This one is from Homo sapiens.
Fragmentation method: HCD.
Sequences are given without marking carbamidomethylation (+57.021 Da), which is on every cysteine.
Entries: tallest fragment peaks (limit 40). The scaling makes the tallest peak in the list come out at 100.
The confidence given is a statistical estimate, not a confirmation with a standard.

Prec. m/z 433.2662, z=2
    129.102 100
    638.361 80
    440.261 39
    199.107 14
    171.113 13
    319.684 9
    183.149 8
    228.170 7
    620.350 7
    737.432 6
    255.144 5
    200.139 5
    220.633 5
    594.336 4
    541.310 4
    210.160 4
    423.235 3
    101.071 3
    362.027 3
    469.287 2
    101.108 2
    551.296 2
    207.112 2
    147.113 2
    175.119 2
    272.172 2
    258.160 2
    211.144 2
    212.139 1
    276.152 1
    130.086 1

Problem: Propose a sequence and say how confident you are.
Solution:
* KVPTPAPR 99%

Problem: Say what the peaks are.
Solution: {"y1 +R": 175.12, "y2 +P": 272.17, "y4 +PA": 440.26, "y4^2": 220.63, "y5 +T": 541.31, "y6 +P": 638.36, "y6^2": 319.68, "y7 +V": 737.43, "b2 +KV": 228.17, "y2-17": 255.14, "y4-17": 423.24, "y6-18": 620.35, "b2-18": 210.16, "b2-17": 211.14, "a1": 101.11, "PT-28 internal": 171.11, "PT internal": 199.11}